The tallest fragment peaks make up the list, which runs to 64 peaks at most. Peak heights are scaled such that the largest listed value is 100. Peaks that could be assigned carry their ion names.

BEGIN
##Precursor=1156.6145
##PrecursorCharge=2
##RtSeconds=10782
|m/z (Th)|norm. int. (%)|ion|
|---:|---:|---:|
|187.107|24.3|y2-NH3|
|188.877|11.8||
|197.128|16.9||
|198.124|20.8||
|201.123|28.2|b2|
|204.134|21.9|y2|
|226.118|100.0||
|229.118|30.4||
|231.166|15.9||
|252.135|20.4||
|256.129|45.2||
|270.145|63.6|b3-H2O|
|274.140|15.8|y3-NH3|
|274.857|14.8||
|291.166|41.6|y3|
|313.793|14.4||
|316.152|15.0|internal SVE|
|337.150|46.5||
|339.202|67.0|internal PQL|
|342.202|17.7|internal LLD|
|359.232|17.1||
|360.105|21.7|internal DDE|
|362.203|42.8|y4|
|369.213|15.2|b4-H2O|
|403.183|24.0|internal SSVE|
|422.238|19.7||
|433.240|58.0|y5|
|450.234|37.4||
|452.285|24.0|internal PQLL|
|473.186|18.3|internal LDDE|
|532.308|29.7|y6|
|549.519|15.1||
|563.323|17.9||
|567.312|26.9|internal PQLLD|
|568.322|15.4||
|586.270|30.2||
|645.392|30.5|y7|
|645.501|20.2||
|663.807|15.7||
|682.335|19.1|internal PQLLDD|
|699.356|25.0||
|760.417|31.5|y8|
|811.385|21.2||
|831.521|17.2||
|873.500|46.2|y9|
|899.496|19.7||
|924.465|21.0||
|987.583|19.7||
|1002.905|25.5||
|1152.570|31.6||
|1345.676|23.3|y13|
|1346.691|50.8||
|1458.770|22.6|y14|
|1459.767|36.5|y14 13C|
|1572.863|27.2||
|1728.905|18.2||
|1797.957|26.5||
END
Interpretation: ISSVEPQLLDDELIDIVAASGK [almost certain, 99%]
Formula: C101H170N24O37; Error: -0.6 ppm; Matched intensity: 48%; Cleavages seen: 11 of 21; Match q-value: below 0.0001; Protein: MiaB-like tRNA modifying enzyme (CT0291.1, Q4W554); Position in protein: 232-253; Order not shown by the fragments: I1-S2, S3-L8, D10-L13, G21-K22

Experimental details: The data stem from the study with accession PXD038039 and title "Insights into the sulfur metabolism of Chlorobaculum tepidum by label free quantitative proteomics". This one is from Chlorobaculum tepidum TLS. Sample details: material: whole cell lysate; time: 40 hours post incubation. Digestion protease: trypsin. Fragmentation was carried out by HCD.